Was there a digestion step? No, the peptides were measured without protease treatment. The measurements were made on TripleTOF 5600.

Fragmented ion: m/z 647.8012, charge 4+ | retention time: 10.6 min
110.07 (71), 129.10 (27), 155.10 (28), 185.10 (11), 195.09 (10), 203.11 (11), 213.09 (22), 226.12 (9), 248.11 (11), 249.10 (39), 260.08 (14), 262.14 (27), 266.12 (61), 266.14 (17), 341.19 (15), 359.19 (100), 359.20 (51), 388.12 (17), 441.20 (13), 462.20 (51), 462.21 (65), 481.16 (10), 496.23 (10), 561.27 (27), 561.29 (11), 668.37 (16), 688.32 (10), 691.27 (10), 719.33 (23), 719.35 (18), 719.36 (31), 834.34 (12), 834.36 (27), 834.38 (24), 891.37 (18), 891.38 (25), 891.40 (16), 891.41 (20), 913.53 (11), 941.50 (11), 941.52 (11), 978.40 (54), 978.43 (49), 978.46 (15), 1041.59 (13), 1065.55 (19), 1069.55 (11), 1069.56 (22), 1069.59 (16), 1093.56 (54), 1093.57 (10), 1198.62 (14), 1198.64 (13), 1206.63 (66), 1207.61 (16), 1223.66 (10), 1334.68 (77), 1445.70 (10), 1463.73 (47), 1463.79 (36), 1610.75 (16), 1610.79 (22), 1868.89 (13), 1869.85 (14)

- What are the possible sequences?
  HQTESPSRGLIQEM[Oxidation]SGDASVCPDK
Est. probability: 99%
Not ruled out: none

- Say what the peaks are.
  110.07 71 H immonium
129.10 27 y(1)-H2O
155.10 28 ?
185.10 11 ?
195.09 10 ?
203.11 11 ?
213.09 22 int. PD
226.12 9 ?
248.11 11 b(2)-H2O
249.10 39 b(2)-NH3
260.08 14 int. SGD
262.14 27 y(2)
266.12 61 b(2)
266.14 17 ?
341.19 15 int. PSR
359.19 100 y(3)
359.20 51 ?
388.12 17 ?
441.20 13 ?
462.20 51 y(4)
462.21 65 b(8)++
481.16 10 ?
496.23 10 ?
561.27 27 y(5)
561.29 11 ?
668.37 16 ?
688.32 10 ?
691.27 10 ?
719.33 23 y(7)
719.35 18 ?
719.36 31 ?
834.34 12 ?
834.36 27 y(8)
834.38 24 ?
891.37 18 ?
891.38 25 y(9)
891.40 16 ?
891.41 20 ?
913.53 11 ?
941.50 11 ?
941.52 11 ?
978.40 54 ?
978.43 49 y(10)
978.46 15 ?
1041.59 13 ?
1065.55 19 ?
1069.55 11 ?
1069.56 22 ?
1069.59 16 ?
1093.56 54 ?
1093.57 10 ?
1198.62 14 ?
1198.64 13 ?
1206.63 66 b(11)
1207.61 16 ?
1223.66 10 ?
1334.68 77 b(12)
1445.70 10 b(13)-H2O
1463.73 47 b(13)
1463.79 36 ?
1610.75 16 b(14)
1610.79 22 ?
1868.89 13 ?
1869.85 14 b(17)